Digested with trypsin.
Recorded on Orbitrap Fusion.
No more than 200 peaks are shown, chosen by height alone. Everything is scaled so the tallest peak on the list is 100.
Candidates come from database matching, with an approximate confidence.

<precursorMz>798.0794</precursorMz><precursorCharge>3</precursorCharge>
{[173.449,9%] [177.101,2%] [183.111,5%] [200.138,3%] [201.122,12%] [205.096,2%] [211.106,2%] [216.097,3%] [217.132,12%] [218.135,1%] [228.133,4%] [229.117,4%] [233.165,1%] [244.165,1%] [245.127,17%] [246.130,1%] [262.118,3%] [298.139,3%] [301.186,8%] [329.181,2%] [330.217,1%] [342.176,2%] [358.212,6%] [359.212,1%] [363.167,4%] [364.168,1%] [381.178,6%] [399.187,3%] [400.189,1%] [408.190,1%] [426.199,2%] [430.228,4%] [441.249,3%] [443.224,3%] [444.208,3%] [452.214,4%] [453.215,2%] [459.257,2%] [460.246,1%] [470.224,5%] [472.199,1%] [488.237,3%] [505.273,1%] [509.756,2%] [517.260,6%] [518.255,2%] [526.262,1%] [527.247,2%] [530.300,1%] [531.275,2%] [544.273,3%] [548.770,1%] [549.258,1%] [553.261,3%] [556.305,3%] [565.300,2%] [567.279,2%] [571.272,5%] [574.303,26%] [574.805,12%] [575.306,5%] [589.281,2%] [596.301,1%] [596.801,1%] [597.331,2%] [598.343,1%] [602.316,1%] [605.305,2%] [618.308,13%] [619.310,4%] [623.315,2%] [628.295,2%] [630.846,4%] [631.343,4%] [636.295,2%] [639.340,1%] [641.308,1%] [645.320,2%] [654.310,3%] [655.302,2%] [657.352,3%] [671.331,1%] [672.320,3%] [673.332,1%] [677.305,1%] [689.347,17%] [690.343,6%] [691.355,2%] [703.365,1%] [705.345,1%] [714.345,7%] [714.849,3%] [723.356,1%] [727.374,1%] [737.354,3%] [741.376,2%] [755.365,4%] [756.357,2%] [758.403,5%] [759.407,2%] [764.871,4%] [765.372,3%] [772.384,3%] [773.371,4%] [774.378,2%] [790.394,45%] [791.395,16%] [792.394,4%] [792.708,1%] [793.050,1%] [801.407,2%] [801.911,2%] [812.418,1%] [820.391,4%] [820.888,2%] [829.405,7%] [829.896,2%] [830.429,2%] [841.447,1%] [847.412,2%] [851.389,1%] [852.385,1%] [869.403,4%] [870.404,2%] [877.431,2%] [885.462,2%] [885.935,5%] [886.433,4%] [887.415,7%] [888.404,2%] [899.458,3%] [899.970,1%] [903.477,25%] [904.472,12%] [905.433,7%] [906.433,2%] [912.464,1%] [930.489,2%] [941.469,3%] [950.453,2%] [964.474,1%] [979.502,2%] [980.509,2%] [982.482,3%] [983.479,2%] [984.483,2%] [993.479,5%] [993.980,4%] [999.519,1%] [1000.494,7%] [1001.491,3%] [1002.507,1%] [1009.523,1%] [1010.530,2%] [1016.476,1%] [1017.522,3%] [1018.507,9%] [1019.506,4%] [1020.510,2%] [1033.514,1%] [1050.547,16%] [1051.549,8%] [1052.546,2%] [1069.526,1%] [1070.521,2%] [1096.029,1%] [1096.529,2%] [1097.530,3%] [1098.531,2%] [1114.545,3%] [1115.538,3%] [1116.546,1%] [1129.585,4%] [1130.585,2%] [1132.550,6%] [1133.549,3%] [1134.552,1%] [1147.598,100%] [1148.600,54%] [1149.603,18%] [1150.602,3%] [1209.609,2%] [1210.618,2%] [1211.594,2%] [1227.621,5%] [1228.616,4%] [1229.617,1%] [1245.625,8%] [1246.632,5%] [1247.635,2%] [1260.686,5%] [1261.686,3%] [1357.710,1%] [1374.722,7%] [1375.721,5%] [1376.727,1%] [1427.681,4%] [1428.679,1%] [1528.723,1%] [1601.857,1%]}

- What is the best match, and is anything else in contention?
  EVSTATTTNINLPFITATSEGPK [0.99]

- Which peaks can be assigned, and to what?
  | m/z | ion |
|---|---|
| 200.14 | int NI-CO |
| 201.12 | a2 |
| 211.11 | b2-H2O |
| 216.10 | int TN |
| 217.13 | int PF-CO |
| 218.14 | int PF-CO isotope |
| 228.13 | int NI |
| 229.12 | b2 |
| 244.17 | y2 |
| 245.13 | int PF |
| 246.13 | int PF isotope |
| 298.14 | b3-H2O |
| 301.19 | y3 |
| 329.18 | int TNI |
| 342.18 | int NIN |
| 358.21 | int LPF |
| 359.21 | int LPF isotope |
| 399.19 | b4-H2O |
| 400.19 | b4-H2O isotope |
| 430.23 | y4 |
| 443.22 | int TNIN |
| 459.26 | int PFIT |
| 470.22 | b5-H2O |
| 488.24 | b5 |
| 517.26 | y5 |
| 530.30 | int PFITA |
| 565.30 | y11-H2O++ |
| 571.27 | b6-H2O |
| 574.30 | y11++ |
| 574.81 | y11++ isotope |
| 575.31 | y11++ 2nd isotope |
| 589.28 | b6 |
| 618.31 | y6 |
| 619.31 | y6 isotope |
| 630.85 | y12++ |
| 631.34 | int PFITAT |
| 671.33 | y7-H2O |
| 672.32 | b7-H2O |
| 689.35 | y7 |
| 772.38 | y8-H2O |
| 773.37 | b8-H2O |
| 774.38 | b8-H2O isotope |
| 790.39 | y8 |
| 791.40 | y8 isotope |
| 792.39 | y8 2nd isotope |
| 877.43 | a9 |
| 885.46 | y9-H2O |
| 887.42 | b9-H2O |
| 888.40 | b9-NH3 |
| 903.48 | y9 |
| 905.43 | b9 |
| 906.43 | b9 isotope |
| 979.50 | y19-H2O++ |
| 1000.49 | b10-H2O |
| 1001.49 | b10-H2O isotope |
| 1018.51 | b10 |
| 1019.51 | b10 isotope |
| 1020.51 | b10 2nd isotope |
| 1033.51 | y10-NH3 |
| 1050.55 | y10 |
| 1051.55 | y10 isotope |
| 1052.55 | y10 2nd isotope |
| 1114.55 | b11-H2O |
| 1129.59 | y11-H2O |
| 1130.59 | y11-H2O isotope |
| 1132.55 | b11 |
| 1133.55 | b11 isotope |
| 1134.55 | b11 2nd isotope |
| 1147.60 | y11 |
| 1148.60 | y11 isotope |
| 1149.60 | y11 2nd isotope |
| 1150.60 | y11 3rd isotope |
| 1227.62 | b12-H2O |
| 1228.62 | b12-H2O isotope |
| 1229.62 | b12-H2O 2nd isotope |
| 1245.63 | b12 |
| 1246.63 | b12 isotope |
| 1247.64 | b12 2nd isotope |
| 1260.69 | y12 |
| 1261.69 | y12 isotope |
| 1357.71 | y13-NH3 |
| 1374.72 | y13 |
| 1375.72 | y13 isotope |
| 1376.73 | y13 2nd isotope |
| 1601.86 | y15 |

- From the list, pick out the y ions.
  y2, y3, y4, y5, y6, y7, y8, y9, y10, y11, y12, y13 and y15.

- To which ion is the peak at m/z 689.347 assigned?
  Ion y7 is the peak at m/z 689.347: the last 7 residues (ATSEGPK), charge 1+.

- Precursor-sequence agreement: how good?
  Theory gives m/z 798.0796; the error is then -0.2 ppm.